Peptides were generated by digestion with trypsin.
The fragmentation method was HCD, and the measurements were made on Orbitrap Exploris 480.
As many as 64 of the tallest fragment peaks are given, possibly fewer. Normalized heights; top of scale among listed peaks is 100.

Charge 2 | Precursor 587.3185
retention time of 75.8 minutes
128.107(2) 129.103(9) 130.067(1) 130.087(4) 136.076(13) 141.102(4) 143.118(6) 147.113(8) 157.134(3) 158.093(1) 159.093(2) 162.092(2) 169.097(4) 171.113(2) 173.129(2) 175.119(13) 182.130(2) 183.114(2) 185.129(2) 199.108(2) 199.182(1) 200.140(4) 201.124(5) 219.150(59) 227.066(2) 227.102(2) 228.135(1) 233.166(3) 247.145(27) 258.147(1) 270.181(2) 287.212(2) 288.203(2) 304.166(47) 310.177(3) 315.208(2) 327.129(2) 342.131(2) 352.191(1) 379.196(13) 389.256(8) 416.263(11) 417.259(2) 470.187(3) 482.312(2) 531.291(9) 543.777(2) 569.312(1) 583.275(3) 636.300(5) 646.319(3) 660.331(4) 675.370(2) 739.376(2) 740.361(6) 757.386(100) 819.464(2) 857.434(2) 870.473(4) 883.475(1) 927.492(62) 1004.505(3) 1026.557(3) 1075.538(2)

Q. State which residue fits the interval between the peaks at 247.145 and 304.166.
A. Gap of 57.021 observed, consistent with residue mass 57.021 for glycine (G).

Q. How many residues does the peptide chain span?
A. 10 residues.

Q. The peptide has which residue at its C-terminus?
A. Residue: arginine (R).

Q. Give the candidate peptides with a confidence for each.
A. FVGLPEDQIR [99%]

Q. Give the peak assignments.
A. int GL-CO 143.118 | y1-NH3+ 158.093 | int GL 171.113 | y1+ 175.119 | int PE-CO 199.108 | a2+ 219.150 | int PE 227.102 | b2+ 247.145 | int VGL 270.181 | y2+ 288.203 | b3+ 304.166 | int PED 342.131 | y6++ 379.196 | y3+ 416.263 | int PEDQ 470.187 | y4+ 531.291 | int PEDQI 583.275 | y5+ 660.331 | y6-H2O+ 739.376 | b7-H2O+ 740.361 | y6+ 757.386 | y7+ 870.473 | y8+ 927.492 | y9+ 1026.557

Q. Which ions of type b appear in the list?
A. b2 and b3.